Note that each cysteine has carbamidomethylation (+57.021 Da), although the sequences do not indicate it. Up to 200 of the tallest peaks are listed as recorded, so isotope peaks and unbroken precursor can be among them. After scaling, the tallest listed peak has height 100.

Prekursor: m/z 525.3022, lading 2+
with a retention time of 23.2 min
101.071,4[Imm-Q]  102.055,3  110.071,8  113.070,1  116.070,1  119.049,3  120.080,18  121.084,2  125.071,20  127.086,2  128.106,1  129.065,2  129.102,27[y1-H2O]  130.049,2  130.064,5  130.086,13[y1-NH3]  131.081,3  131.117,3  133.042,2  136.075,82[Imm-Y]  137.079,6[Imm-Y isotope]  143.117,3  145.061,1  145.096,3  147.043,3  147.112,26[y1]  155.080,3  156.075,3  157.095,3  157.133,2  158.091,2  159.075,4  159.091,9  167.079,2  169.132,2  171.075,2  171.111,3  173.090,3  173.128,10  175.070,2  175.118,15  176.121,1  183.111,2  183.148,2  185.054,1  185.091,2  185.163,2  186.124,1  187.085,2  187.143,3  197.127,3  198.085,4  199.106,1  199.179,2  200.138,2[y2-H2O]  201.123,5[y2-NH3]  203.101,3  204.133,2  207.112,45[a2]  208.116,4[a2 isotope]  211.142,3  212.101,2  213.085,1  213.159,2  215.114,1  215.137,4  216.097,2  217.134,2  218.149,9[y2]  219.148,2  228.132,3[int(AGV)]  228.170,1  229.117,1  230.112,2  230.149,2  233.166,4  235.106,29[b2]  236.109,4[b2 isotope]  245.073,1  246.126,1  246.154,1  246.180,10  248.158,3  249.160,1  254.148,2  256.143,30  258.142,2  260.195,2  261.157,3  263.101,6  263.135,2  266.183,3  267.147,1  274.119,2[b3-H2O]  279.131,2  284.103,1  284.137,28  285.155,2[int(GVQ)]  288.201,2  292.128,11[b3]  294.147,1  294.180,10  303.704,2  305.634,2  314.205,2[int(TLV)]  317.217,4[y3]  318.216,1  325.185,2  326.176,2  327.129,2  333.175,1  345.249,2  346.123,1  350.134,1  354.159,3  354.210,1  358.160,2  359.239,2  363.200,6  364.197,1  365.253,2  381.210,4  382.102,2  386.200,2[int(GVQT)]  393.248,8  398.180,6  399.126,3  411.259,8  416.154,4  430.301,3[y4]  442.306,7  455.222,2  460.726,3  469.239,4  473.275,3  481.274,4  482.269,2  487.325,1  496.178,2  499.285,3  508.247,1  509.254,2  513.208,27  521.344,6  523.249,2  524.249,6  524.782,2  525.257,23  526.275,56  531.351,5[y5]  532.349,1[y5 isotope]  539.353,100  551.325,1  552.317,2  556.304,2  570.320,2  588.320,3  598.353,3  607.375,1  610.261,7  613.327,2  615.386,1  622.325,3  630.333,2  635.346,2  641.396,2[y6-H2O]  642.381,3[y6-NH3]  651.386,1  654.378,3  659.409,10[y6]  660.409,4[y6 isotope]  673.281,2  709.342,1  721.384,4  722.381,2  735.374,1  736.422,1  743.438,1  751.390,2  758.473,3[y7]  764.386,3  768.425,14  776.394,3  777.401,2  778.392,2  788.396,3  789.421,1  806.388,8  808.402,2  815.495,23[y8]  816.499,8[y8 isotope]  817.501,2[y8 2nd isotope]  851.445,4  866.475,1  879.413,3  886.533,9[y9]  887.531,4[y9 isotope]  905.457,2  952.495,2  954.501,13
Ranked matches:
* YAGVQTLVAK (99%)
Explained intensity: 32%; Bond coverage: 9 of 9; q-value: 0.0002; Neutral mass: 1048.590 Da; Order taken from the database: none

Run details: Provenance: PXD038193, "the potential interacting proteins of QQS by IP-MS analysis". The analysed material came from Arabidopsis thaliana. Conditions of this sample: material: anthers; time: flower stage 12-15; genotype: QQS overexpression (35S:QQS-Flag); extract: anti-FLAG immunoprecipitation. enzyme=trypsin. Peptides were fragmented with HCD and the spectra were recorded on LTQ.